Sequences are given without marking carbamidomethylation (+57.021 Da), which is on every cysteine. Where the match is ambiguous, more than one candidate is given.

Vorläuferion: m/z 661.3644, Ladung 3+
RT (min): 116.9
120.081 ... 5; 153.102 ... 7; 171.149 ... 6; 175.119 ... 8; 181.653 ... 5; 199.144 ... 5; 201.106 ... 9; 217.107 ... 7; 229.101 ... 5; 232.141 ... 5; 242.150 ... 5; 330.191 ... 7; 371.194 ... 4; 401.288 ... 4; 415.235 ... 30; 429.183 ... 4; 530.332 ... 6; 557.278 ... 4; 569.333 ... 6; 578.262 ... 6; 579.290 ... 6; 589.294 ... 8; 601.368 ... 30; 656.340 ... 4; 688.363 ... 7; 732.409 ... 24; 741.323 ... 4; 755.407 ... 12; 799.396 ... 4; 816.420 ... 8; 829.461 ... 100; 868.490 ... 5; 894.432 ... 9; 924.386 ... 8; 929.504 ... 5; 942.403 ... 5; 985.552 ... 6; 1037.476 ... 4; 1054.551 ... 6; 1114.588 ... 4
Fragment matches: 175.119 (y1) | 401.288 (y3) | 530.332 (y4) | 601.368 (y5) | 732.409 (y6) | 829.461 (y7) | 415.235 (y7++) | 985.552 (y9) | 1114.588 (y10) | 199.144 (b2) | 569.333 (b5) | 755.407 (b6) | 868.490 (b7) | 1054.551 (b9) | 171.149 (a2) | 201.106 (int. PM-CO) | 229.101 (int. PM) | 242.150 (int. IQ) | 371.194 (int. IQE) | 429.183 (int. PMAE)
Best hit: VVIQEWIEGVPMAEIIR
Confidence: 99%
Modified residues: none; Chemical formula: C91H148N22O25S; Calculated mass: 1981.0707 Da; Mass error: +0.4 ppm; Matched intensity: 70%; Backbone bonds with an ion: 12 of 16; Protein match: Probable conserved ATP-binding protein ABC transporter (Rv3197, O53343); Residues: 239-255; Taxon: Mycobacterium tuberculosis; Neutral mass: 1981.071 Da; Residues whose order the peaks leave open: I3-E5

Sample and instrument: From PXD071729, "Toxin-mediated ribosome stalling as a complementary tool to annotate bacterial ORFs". The biological source of the sample is Mycobacterium tuberculosis H37Rv. Cultures induced with anhydrotetracycline 36 h, labelled with azidohomoalanine 12 h; newly synthesized proteins captured on alkyne click-chemistry resin, on-column trypsin digestion; label-free LC-MS/MS on Orbitrap Eclipse. Digestion enzyme: trypsin. Spectra were acquired on Orbitrap Eclipse.